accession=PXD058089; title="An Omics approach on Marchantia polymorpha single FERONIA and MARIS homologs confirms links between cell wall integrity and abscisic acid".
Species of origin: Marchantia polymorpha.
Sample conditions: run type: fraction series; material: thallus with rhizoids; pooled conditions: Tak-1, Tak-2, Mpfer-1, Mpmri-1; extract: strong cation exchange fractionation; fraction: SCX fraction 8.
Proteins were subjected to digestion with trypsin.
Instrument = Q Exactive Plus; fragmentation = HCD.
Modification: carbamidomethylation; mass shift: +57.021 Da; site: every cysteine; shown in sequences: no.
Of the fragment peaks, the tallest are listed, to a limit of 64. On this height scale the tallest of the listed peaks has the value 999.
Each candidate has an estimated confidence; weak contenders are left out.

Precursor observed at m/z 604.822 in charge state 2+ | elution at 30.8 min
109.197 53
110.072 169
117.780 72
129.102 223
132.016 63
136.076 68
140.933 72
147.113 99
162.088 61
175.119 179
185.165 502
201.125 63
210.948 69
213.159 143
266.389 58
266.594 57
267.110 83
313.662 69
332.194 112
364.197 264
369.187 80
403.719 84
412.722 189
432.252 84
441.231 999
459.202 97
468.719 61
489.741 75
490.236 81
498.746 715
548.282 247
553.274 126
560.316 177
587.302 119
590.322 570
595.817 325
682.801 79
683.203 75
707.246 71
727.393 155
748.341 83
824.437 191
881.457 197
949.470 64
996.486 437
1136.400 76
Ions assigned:
110.072,imm(H)
175.119,y1
185.165,a2
201.125,internal LS
213.159,b2
364.197,y7++
403.719,y8-H2O++
412.722,y8++
432.252,y4
441.231,y9++
489.741,y10-H2O++
490.236,y10-NH3++
498.746,y10++
548.282,y11++
590.322,y6
595.817,p-H2O++
727.393,y7
824.437,y8
881.457,y9
996.486,y10
First choice: LVDGPHGTLSGR (0.99)
Mods: none; Molecular formula: C51H85N17O17; Share of listed intensity explained: 71%; Cleavages seen: 8 of 11; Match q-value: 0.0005